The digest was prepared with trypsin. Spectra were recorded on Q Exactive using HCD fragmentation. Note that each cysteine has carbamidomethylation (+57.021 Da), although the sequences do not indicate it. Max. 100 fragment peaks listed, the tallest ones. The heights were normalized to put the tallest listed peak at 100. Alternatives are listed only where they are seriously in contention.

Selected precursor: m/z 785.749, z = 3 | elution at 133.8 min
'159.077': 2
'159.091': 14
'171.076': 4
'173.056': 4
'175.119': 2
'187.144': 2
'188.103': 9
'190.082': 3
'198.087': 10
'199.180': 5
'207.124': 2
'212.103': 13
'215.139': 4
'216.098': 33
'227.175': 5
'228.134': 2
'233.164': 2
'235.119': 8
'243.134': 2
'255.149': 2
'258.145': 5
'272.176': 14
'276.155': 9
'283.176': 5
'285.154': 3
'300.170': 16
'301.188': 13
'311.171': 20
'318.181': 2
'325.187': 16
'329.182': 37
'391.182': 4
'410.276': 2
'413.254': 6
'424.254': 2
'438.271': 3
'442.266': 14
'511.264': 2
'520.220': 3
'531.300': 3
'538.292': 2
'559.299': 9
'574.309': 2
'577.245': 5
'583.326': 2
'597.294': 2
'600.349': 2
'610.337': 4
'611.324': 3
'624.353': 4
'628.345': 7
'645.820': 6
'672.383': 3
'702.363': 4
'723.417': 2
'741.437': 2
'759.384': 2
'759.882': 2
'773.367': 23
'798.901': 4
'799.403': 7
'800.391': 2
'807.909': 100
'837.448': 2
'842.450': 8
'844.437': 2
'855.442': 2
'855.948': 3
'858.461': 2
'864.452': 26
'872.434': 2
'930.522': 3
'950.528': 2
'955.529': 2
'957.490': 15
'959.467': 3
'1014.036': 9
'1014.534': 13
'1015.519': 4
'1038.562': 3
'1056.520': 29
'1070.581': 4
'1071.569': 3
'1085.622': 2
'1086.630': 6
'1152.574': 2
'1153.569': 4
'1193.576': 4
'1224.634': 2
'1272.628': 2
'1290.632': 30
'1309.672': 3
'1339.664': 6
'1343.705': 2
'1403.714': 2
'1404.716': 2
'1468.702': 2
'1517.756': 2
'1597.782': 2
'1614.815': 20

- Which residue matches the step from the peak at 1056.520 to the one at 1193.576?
  Gap of 137.056 observed, consistent with residue mass 137.059 for histidine (H).

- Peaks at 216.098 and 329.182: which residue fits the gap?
  gap=113.084; residue=leucine or isoleucine (L/I); residue mass=113.084

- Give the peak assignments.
  276.155 [y2] | 391.182 [y3] | 520.220 [y4] | 577.245 [y5] | 773.367 [y7] | 872.434 [y8] | 959.467 [y9] | 1056.520 [y10] | 1193.576 [y11] | 597.294 [y11 2+] | 1290.632 [y12] | 645.820 [y12 2+] | 1403.714 [y13] | 702.363 [y13 2+] | 1517.756 [y14] | 759.384 [y14 2+] | 1614.815 [y15] | 807.909 [y15 2+] | 864.452 [y16 2+] | 957.490 [y17 2+] | 1014.036 [y18 2+] | 1070.581 [y19 2+] | 216.098 [b2] | 329.182 [b3] | 442.266 [b4] | 628.345 [b5] | 258.145 [y2-H2O] | 1272.628 [y12-H2O] | 1597.782 [y15-NH3] | 798.901 [y15-H2O 2+] | 799.403 [y15-NH3 2+] | 855.442 [y16-H2O 2+] | 198.087 [b2-H2O] | 311.171 [b3-H2O] | 424.254 [b4-H2O] | 610.337 [b5-H2O] | 611.324 [b5-NH3] | 723.417 [b6-H2O] | 188.103 [a2] | 301.188 [a3] | 600.349 [a5] | 187.144 [int TL-CO] | 199.180 [int LL-CO] | 207.124 [int PH-CO] | 212.103 [int PN] | 215.139 [int TL] | 227.175 [int LL] | 228.134 [int NL] | 235.119 [int PH] | 272.176 [int LW-CO] | 300.170 [int LW] | 325.187 [int IPN] | 413.254 [int LLW] | 438.271 [int IPNL] | 511.264 [int WIPN] | 559.299 [int PNLPH] | 159.091 [Imm-W] | 759.882 [y14 2+ isotope] | 855.948 [y16-H2O 2+ isotope] | 1014.534 [y18 2+ isotope] | 1404.716 [y13 isotope]

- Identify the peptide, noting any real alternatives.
  NTLLWIPNLPHPSVPVGEDEK, 99%

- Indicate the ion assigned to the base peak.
  That's y15 2+ at m/z 807.909, in other words the last 15 residues (PNLPHPSVPVGEDEK), charge 2+.

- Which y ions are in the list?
  y2, y3, y4, y5, y7, y8, y9, y10, y11, y12, y13, y14, y15, y16, y17, y18 and y19.